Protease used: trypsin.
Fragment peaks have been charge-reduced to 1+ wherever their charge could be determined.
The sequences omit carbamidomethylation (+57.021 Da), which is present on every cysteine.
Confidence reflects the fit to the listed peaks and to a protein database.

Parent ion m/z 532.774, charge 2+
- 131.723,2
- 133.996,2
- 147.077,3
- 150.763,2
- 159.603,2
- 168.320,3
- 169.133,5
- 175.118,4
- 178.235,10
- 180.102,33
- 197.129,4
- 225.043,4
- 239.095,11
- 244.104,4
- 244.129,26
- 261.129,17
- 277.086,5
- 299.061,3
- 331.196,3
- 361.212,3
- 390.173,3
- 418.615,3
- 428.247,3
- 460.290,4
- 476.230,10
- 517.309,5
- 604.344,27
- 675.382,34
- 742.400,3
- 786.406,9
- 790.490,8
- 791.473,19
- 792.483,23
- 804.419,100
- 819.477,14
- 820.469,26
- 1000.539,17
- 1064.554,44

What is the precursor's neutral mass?
That works out to 1063.533 Da: (m/z − 1.00728) × 2.

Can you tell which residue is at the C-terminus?
That is arginine (R).

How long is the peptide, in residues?
Peptide length = 10 residues.

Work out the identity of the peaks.
175.12 is y1, 197.13 is b2-CH4SO, 261.13 is b2, 277.09 is internal-M(+15.99)E, 390.17 is b3, 460.29 is y4, 476.23 is y9++, 517.31 is y5, 604.34 is y6, 675.38 is y7, 786.41 is y8-H2O, 804.42 is y8

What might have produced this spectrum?
LM(+15.99)EASGATLR
Posterior probability: 99%